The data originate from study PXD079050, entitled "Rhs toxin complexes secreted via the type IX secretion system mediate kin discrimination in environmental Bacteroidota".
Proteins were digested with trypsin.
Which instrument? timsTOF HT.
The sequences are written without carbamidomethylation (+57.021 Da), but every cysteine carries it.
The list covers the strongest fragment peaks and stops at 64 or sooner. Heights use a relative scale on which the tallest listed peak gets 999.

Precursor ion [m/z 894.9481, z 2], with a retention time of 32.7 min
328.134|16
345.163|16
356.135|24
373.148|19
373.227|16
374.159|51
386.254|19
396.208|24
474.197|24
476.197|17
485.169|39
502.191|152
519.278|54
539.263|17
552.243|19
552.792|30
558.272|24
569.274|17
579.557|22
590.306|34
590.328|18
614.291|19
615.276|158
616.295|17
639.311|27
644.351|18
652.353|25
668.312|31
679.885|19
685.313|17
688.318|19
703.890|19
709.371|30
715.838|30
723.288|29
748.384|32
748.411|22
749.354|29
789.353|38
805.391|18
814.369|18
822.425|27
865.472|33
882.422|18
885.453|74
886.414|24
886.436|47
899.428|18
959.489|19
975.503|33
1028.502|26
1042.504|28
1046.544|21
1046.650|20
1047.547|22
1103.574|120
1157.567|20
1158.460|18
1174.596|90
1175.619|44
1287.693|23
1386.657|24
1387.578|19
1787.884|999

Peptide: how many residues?
It contains 17 residues.

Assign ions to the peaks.
mz,ion
519.278,y4
590.306,y5
748.384,y7
975.503,y9
1046.544,y10
1103.574,y11
1174.596,y12
1287.693,y13
644.351,y13^2+
373.148,b3
502.191,b4
615.276,b5
814.369,b8
1157.567,y12-NH3
485.169,b4-NH3
668.312,b6-H2O
474.197,a4
886.436,precursor-NH3^2+
1047.547,y10 isotope

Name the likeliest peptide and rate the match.
[Gln->pyro-Glu]-QNFEIAGANLSAADKEK
Confidence: very strong

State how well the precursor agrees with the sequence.
The error is +7.1 ppm relative to the theoretical m/z of 894.9418.

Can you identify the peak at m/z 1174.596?
Peak at m/z 1174.596, assigned y12: the last 12 residues (AGANLSAADKEK), charge 1+.

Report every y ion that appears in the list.
y4, y5, y7, y9, y10, y11, y12 and y13.

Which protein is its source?
Dipeptidyl carboxypeptidase (D1632_05040, A0A3M7LCQ5), residues 172 to 188.